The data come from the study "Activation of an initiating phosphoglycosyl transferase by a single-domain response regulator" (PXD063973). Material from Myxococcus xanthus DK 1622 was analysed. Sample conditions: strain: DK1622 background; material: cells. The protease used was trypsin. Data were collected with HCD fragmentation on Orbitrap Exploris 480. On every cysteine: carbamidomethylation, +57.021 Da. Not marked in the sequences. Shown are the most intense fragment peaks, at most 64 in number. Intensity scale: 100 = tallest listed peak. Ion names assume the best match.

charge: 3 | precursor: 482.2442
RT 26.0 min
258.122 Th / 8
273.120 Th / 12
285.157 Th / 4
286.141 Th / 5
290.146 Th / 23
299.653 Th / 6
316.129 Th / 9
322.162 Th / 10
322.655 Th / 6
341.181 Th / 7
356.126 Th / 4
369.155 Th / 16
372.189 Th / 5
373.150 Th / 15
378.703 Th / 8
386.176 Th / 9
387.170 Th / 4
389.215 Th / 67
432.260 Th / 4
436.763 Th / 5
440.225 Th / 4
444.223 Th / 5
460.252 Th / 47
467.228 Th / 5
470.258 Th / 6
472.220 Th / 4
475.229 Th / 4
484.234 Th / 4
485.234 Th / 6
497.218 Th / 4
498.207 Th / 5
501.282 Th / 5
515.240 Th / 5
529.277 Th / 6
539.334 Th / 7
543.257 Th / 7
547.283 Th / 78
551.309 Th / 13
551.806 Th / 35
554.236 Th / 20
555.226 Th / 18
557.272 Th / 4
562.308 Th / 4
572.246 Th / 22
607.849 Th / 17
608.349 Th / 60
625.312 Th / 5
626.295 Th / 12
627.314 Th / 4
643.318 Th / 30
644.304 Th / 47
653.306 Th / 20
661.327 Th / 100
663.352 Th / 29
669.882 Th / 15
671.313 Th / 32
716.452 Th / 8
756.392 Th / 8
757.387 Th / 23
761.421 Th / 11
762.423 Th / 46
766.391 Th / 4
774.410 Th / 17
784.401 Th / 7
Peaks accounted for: y2 +DR 290.15, y3 +V 389.22, y4 +A 460.25, y5 +S 547.28, y6 +N 661.33, y7 +L 774.41, b5 572.25, b6 +V 671.31, b7 +L 784.40, y2-NH3 273.12, y3-NH3 372.19, y5-H2O 529.28, y6-H2O 643.32, y6-NH3 644.30, y6-H2O++ 322.16, y6-NH3++ 322.66, y7-H2O 756.39, y7-NH3 757.39, y7-H2O++ 378.70, b3-NH3 369.16, b4-H2O 497.22, b5-H2O 554.24, b6-H2O 653.31, b7-H2O 766.39, AW internal 258.12, EGV internal 286.14, WE internal 316.13, WEG internal 373.15, WEGV internal 472.22
Candidate: QAWEGVLNSAVDR - 99%
Mods: none; Molecular formula: C62H97N19O21; Intensity explained: 63%; Cleavages seen: 7 of 12; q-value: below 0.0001; Source protein: Uncharacterized protein (MXAN_2455, Q1D9J7); Protein positions: 26-38; Protein's organism: Myxococcus xanthus; Precursor neutral mass: 1443.711 Da